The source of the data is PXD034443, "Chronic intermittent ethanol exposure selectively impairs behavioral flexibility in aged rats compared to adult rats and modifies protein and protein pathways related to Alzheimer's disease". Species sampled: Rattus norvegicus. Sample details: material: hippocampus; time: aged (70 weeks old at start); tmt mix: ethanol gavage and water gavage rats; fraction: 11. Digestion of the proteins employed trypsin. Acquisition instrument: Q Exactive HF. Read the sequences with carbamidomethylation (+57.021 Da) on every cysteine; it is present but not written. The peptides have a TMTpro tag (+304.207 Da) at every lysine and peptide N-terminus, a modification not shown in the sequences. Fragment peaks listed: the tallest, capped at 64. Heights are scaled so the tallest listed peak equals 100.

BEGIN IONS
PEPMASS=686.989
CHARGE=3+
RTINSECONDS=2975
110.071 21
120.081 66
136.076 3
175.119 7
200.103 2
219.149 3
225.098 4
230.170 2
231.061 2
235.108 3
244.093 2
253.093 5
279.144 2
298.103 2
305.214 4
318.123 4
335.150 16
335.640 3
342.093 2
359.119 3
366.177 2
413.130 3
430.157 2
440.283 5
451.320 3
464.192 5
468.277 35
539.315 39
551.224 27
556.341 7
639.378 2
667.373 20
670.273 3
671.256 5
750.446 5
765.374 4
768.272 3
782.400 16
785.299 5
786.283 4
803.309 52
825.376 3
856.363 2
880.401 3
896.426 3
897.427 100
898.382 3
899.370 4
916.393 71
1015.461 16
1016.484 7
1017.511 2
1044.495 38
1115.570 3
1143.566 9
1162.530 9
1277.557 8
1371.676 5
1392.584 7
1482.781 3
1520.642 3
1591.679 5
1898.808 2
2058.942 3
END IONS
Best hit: YAQDDFVLDHSECR, 0.99
Molecular formula: C82[13C]7H132N22[15N]2O30S | Intensity explained: 92% | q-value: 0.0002 | Species: Rattus norvegicus | Stretches of unproven order: none
Matched peaks:
110.07  H immonium
120.08  F immonium
136.08  Y immonium
175.12  y1
200.10  int. AQ
225.10  int. HS
231.06  int. DD
244.09  int. QD
253.09  int. DH
305.21  whole tag
318.12  y2-NH3
335.15  y2
335.64  y5-H2O^2+
359.12  int. QDD
366.18  int. LDH
430.16  int. AQDD
440.28  a1
464.19  y3
468.28  b1
539.32  b2
551.22  y4
639.38  a3
667.37  b3
670.27  y5-H2O
671.26  y5-NH3
765.37  b4-NH3
782.40  b4
785.30  y6-H2O
786.28  y6-NH3
803.31  y6
880.40  b5-NH3
897.43  b5
898.38  y7-H2O
899.37  y7-NH3
916.39  y7
1015.46  y8
1044.50  b6
1115.57  a7
1143.57  b7
1162.53  y9
1277.56  y10
1371.68  b9
1392.58  y11
1520.64  y12
1591.68  y13
2058.94  parent